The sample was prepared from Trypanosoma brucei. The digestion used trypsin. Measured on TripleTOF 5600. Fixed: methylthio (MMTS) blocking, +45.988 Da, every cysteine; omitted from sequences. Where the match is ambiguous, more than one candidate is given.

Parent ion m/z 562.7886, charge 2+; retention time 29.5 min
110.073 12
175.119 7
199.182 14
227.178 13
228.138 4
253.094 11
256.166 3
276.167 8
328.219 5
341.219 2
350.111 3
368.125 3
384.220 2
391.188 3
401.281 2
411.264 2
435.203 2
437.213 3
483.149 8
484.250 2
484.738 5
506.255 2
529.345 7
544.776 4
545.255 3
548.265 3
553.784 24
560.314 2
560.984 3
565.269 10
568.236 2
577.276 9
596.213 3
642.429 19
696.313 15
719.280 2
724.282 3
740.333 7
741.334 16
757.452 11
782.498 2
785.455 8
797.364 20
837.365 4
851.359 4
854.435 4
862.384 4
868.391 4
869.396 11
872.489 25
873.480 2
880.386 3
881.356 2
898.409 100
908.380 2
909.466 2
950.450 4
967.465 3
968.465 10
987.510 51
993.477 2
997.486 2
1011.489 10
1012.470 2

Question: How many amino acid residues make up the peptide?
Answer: It has 9 residues.

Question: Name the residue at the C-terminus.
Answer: Residue: arginine (R).

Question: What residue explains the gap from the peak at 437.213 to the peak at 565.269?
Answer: A residue mass of 128.059, that of glutamine (Q), matches the observed gap of 128.056.

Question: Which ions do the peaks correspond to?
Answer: 175.12 -> y1 | 437.21 -> y3 | 565.27 -> y4 | 696.31 -> y5 | 797.36 -> y6 | 898.41 -> y7 | 1011.49 -> y8 | 506.26 -> y8^2 | 227.18 -> b2 | 328.22 -> b3 | 560.31 -> b5 | 950.45 -> b8 | 880.39 -> y7-H2O | 881.36 -> y7-NH3 | 993.48 -> y8-H2O | 411.26 -> b4-H2O | 199.18 -> a2 | 553.78 -> p-H2O^2

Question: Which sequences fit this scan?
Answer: ILTTMQFDR, 99%

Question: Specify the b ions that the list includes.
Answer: b2, b3, b5 and b8.